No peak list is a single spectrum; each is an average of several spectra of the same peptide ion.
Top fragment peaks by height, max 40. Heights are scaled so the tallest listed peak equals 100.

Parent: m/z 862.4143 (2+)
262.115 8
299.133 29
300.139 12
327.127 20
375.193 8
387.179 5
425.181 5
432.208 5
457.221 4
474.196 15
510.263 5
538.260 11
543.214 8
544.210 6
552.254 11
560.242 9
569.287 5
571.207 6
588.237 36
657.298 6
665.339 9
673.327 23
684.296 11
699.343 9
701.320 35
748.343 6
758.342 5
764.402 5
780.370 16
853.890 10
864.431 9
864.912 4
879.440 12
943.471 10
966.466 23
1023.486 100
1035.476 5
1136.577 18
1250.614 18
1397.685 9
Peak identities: 262.115 -> int FN; 299.133 -> a2; 300.139 -> a2+i; 327.127 -> b2; 375.193 -> int FNI; 387.179 -> y3-H2O; 425.181 -> int YFN; 474.196 -> b3; 538.260 -> int YFNI; 552.254 -> y4; 560.242 -> a4; 571.207 -> b4-NH3; 588.237 -> b4; 665.339 -> y5; 673.327 -> a5; 684.296 -> b5-NH3; 699.343 -> y12²⁺; 701.320 -> b5; 758.342 -> b6; 780.370 -> y6; 853.890 -> p-NH3²⁺; 879.440 -> y7; 966.466 -> y8; 1023.486 -> y9; 1136.577 -> y10; 1250.614 -> y11; 1397.685 -> y12
ID: YYFNIGSVDLFEEK (99%)
PTMs: none
Calculated mass: 1722.8141 Da
Matched intensity: 86%

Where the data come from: The analysed material came from Zea mays. Peptides were fragmented with CID.